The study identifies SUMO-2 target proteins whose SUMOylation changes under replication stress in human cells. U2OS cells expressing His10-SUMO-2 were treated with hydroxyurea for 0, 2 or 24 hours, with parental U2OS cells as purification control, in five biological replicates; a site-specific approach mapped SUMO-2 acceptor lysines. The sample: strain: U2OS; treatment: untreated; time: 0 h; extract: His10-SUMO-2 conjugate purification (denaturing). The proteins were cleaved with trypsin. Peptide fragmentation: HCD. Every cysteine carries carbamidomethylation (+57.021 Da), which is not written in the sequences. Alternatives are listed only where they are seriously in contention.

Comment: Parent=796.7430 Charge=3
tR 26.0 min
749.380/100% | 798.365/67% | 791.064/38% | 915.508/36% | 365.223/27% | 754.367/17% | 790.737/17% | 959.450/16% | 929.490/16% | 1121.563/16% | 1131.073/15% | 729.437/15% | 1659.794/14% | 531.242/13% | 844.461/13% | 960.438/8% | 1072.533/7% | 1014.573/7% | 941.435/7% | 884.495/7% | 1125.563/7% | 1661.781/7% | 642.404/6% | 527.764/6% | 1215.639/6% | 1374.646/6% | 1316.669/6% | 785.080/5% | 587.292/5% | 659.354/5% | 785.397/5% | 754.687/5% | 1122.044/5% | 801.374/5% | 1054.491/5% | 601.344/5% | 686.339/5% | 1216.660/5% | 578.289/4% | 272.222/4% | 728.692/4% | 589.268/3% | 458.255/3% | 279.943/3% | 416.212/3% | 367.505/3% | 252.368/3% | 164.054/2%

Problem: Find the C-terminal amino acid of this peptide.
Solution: Lysine, symbol K.

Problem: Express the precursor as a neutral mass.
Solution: Computed: 2387.207 Da. Method: (m/z − 1.00728) × 3.

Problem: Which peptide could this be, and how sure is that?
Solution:
1. KGTEN(+0.98)GVNGTLTSNVADSPRNKK (confidence 98%)

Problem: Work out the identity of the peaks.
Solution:
ion	m/z
y6++	365.22
b4	416.21
y8++	458.26
b11-H2O++	527.76
b5	531.24
b12-H2O++	578.29
b12++	587.29
y5	642.40
y6	729.44
parent-H2O+++	790.74
parent-NH3+++	791.06
b8	801.37
y7	844.46
y8	915.51
y18++	929.49
b10-H2O	941.44
b10	959.45
y9	1014.57
b11	1072.53
b22++	1121.56
y22-NH3++	1122.04
y11	1215.64
y12	1316.67
b14	1374.65
b17	1659.79

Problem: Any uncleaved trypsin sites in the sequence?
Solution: Number missed: 3, directly after K1, R20 and K22.